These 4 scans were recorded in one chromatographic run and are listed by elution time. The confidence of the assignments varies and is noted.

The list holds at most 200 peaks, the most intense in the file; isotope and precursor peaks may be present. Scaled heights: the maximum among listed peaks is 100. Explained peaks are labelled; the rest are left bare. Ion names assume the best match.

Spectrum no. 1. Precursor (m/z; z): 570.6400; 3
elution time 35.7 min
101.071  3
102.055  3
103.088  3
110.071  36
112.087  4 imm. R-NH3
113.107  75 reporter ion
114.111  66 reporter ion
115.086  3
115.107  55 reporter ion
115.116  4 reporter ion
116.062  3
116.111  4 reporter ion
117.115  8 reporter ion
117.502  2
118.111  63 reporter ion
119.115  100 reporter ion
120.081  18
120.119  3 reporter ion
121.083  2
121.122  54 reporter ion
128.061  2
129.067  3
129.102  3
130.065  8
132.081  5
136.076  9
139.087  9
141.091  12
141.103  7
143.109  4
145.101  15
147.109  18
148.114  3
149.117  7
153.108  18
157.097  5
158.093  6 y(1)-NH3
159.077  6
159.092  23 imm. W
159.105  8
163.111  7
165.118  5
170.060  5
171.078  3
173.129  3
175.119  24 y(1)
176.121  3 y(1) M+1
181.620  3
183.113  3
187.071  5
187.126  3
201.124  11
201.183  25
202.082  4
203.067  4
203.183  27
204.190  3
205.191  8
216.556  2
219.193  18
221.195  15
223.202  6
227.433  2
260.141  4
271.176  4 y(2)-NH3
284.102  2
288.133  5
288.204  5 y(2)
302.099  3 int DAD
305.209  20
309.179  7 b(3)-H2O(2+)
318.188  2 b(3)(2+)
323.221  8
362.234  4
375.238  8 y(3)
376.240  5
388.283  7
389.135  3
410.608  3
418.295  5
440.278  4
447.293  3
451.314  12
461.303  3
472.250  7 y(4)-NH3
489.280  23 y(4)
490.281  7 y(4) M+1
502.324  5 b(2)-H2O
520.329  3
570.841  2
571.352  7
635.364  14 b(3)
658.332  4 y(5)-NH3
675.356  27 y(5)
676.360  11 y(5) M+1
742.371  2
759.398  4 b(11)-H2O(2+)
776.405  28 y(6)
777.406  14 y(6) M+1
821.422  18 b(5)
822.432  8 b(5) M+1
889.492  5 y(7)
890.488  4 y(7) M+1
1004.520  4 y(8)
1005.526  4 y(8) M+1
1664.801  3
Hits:
- [iTRAQ8plex]-KSDADLTWNSLR: moderate
- K[iTRAQ8plex]SDADLTWNSLR: very low

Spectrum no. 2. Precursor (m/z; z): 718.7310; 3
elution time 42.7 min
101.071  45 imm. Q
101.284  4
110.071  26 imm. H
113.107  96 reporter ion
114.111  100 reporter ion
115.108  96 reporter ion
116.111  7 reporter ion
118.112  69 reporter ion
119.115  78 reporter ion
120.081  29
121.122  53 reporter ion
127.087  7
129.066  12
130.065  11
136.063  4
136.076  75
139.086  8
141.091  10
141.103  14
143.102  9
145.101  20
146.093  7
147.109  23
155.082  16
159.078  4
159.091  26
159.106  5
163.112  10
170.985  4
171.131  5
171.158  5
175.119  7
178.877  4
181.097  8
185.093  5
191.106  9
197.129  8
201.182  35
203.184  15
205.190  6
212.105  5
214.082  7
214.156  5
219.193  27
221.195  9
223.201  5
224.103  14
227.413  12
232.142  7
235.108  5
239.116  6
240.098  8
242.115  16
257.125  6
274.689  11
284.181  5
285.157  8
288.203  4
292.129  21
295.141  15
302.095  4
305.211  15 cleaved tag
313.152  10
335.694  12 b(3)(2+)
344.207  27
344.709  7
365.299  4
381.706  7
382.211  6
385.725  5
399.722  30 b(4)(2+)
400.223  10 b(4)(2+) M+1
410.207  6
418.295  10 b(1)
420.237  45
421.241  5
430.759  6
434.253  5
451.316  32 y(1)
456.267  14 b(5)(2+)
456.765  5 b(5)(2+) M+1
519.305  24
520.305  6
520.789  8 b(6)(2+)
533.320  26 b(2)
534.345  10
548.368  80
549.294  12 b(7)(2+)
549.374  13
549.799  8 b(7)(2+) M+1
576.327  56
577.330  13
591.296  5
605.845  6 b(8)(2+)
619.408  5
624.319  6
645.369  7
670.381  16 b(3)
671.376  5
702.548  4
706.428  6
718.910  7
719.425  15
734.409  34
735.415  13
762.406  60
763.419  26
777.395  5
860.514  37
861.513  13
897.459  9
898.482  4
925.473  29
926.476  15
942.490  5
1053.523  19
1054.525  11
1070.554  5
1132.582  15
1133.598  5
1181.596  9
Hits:
- [iTRAQ8plex]-LN[Deamidated]HQLEGLAFQM[Oxidation]K[iTRAQ8plex]: moderate

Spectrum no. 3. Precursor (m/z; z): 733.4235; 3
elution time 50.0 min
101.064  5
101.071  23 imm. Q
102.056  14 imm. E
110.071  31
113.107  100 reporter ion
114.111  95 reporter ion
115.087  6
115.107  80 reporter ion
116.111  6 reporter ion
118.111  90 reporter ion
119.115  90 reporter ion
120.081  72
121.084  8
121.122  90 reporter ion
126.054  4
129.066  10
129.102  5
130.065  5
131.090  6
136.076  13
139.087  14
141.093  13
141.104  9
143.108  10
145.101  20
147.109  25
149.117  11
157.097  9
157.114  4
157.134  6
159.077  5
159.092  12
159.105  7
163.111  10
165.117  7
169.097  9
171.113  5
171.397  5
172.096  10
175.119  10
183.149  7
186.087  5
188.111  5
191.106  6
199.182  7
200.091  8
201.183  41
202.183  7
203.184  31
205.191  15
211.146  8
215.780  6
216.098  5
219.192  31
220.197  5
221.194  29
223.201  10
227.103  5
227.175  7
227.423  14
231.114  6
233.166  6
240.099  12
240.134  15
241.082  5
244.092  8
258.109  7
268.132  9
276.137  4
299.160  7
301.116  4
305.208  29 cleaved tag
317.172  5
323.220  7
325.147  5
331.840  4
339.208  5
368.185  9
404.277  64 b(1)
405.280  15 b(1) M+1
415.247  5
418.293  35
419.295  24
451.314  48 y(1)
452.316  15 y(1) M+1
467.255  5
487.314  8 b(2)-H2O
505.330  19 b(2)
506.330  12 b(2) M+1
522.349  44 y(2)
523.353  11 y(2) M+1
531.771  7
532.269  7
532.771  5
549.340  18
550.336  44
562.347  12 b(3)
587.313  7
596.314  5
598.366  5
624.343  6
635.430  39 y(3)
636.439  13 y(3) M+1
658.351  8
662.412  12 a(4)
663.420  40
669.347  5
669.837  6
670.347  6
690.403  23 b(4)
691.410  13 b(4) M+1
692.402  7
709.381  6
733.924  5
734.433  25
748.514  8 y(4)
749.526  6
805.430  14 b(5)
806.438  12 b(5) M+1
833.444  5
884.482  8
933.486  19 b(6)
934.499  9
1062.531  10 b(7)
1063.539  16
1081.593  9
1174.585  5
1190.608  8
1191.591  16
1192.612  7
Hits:
- [iTRAQ8plex]-VTGQN[Deamidated]QEQFLLLAK[iTRAQ8plex]: very high
Modified residues: an iTRAQ 8-plex tag on the N-terminus, deamidation on N5 and an iTRAQ 8-plex tag on K14; Formula: C85[13C]14H164N24[15N]2O29; Calculated monoisotopic mass: 2197.2568 Da; Error: -3.7 ppm; Explained intensity: 48%

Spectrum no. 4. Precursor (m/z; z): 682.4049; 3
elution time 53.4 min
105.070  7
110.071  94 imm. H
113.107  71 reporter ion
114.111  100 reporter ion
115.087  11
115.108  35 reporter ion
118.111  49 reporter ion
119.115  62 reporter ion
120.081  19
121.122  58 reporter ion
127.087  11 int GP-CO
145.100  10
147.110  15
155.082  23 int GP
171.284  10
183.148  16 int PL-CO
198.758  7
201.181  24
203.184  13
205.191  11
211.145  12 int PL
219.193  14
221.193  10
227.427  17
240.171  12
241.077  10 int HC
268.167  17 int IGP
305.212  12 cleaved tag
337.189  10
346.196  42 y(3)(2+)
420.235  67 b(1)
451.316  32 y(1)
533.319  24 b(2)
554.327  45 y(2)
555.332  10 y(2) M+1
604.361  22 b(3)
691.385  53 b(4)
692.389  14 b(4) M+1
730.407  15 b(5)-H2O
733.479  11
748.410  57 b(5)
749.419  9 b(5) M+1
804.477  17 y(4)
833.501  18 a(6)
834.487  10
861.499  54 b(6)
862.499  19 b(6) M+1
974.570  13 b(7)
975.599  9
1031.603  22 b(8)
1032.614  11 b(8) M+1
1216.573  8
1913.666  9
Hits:
- [iTRAQ8plex]-DIASGLIGPLIHCK[iTRAQ8plex]: very high
Modified residues: an iTRAQ 8-plex tag on the N-terminus and an iTRAQ 8-plex tag on K14; Formula: C78[13C]14H157N23[15N]2O24S; Calculated monoisotopic mass: 2044.1964 Da; Error: -1.7 ppm; Explained intensity: 82%

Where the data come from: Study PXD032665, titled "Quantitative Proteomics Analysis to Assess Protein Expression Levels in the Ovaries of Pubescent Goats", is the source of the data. Organism(s): Capra hircus. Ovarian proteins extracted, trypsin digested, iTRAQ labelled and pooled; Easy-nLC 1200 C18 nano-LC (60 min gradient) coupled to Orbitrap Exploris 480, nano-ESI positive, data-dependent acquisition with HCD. Recorded for this sample: strain: Anhui white goat; material: ovary; itraq mix: prepubertal and pubertal ovaries. The proteins underwent trypsin digestion.